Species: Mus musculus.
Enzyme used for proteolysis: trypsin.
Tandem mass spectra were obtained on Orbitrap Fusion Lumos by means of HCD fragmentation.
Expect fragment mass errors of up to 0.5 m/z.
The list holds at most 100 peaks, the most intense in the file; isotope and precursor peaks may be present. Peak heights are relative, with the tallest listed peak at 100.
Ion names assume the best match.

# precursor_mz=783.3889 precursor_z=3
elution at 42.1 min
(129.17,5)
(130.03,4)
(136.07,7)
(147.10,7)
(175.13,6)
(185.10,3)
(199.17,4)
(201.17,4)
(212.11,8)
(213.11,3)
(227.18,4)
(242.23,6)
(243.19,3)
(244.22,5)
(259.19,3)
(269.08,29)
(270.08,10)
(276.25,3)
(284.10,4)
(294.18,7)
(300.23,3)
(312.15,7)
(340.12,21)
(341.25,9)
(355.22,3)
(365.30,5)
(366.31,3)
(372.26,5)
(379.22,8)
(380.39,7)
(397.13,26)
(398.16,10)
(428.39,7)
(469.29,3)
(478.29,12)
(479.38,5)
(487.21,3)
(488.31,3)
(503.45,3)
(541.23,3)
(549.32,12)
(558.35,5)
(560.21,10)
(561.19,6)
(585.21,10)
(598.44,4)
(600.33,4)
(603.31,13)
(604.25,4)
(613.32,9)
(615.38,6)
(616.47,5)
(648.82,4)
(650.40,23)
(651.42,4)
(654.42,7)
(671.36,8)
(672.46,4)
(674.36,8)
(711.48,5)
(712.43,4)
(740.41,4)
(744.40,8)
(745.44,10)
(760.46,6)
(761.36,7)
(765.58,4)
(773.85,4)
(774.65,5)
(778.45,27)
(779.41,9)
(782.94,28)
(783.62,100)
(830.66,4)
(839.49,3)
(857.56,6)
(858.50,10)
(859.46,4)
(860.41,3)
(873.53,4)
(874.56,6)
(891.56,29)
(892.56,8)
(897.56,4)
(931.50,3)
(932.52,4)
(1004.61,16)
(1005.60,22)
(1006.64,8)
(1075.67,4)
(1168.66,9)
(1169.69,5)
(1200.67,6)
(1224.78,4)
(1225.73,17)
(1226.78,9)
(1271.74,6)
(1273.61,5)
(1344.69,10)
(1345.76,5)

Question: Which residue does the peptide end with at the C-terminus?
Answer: Arginine, i.e. R.

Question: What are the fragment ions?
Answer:
  175.13 y1
  276.25 y2
  379.22 y3
  478.29 y4
  549.32 y5
  650.40 y6
  778.45 y7
  891.56 y8
  1004.61 y9
  1075.67 y10
  839.49 y16++
  932.52 y18++
  201.17 b2
  372.26 b4
  600.33 b6
  671.36 b7
  897.56 b9
  1273.61 b13
  1344.69 b14
  259.19 y2-NH3
  760.46 y7-H2O
  873.53 y8-H2O
  355.22 b4-NH3
  740.41 a8
  479.38 y4 isotope
  651.42 y6 isotope
  672.46 b7 isotope
  779.41 y7 isotope
  892.56 y8 isotope
  1345.76 b14 isotope

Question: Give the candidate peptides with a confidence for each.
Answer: {"ISGNLDAPEGGFDAILQTAVCTR": "firm, 99%"}

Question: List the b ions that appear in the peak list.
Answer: b2, b4, b6, b7, b9, b13 and b14.

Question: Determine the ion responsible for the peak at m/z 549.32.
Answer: You are looking at y5 at m/z 549.32, which corresponds to the last 5 residues (AVCTR), charge 1+.

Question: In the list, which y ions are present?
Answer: y1, y2, y3, y4, y5, y6, y7, y8, y9, y10, y16 and y18.

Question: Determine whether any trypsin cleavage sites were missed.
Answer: There are none.